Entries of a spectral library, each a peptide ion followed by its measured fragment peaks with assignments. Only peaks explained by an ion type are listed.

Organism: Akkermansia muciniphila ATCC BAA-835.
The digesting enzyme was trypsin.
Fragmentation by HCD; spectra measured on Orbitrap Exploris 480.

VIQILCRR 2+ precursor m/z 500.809
m/z=101.071 int=37 id=imm Q
m/z=112.087 int=18 id=imm R-17
m/z=175.119 int=100 id=y1
m/z=185.165 int=86 id=a2
m/z=213.160 int=28 id=b2
m/z=341.219 int=37 id=b3
m/z=386.219 int=19 id=y6-17^2
m/z=394.732 int=76 id=y6^2
m/z=417.202 int=13 id=y3-17
m/z=451.274 int=61 id=y7^2
m/z=530.286 int=26 id=y4-17
m/z=547.313 int=26 id=y4
m/z=643.372 int=35 id=y5-17
m/z=660.398 int=28 id=y5
m/z=771.427 int=82 id=y6-17
m/z=788.456 int=44 id=y6
m/z=826.499 int=21 id=b7
m/z=884.515 int=12 id=y7-17
P(correct): 0.99

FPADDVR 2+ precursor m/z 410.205
m/z=120.081 int=86 id=imm F
m/z=158.092 int=9 id=y1-17
m/z=175.119 int=42 id=y1
m/z=217.133 int=18 id=a2
m/z=245.128 int=7 id=b2
m/z=274.187 int=96 id=y2
m/z=336.669 int=100 id=y6^2
m/z=389.217 int=21 id=y3
m/z=399.151 int=29 id=int(PADD)
m/z=504.240 int=58 id=y4
m/z=557.271 int=14 id=y5-18
m/z=575.277 int=96 id=y5
m/z=672.330 int=66 id=y6
P(correct): 0.99

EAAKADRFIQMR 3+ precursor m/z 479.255
m/z=102.055 int=4 id=a1
m/z=115.087 int=2 id=int(AA-28)
m/z=120.081 int=2 id=imm F
m/z=143.082 int=1 id=int(AA)
m/z=158.092 int=1 id=y1-17
m/z=173.092 int=11 id=a2
m/z=175.119 int=7 id=y1
m/z=183.076 int=4 id=b2-18
m/z=200.139 int=4 id=int(AK)
m/z=201.087 int=6 id=b2
m/z=306.160 int=2 id=y2
m/z=362.690 int=2 id=b7-18^2
m/z=388.883 int=5 id=y9^3
m/z=412.561 int=10 id=y10^3
m/z=425.740 int=13 id=y6^2
m/z=434.219 int=6 id=y3
m/z=436.238 int=13 id=y11^3
m/z=453.241 int=2 id=b5-18
m/z=473.251 int=100 id=precursor-18^3
m/z=483.251 int=10 id=y7^2
m/z=492.767 int=2 id=b9-18^2
m/z=518.772 int=63 id=y8^2
m/z=547.302 int=3 id=y4
m/z=556.794 int=2 id=b10-18^2
m/z=574.307 int=4 id=y9-17^2
m/z=582.819 int=33 id=y9^2
m/z=609.826 int=3 id=y10-17^2
m/z=618.337 int=45 id=y10^2
m/z=653.855 int=10 id=y11^2
m/z=694.370 int=5 id=y5
m/z=1019.511 int=2 id=y8-17
P(correct): 0.99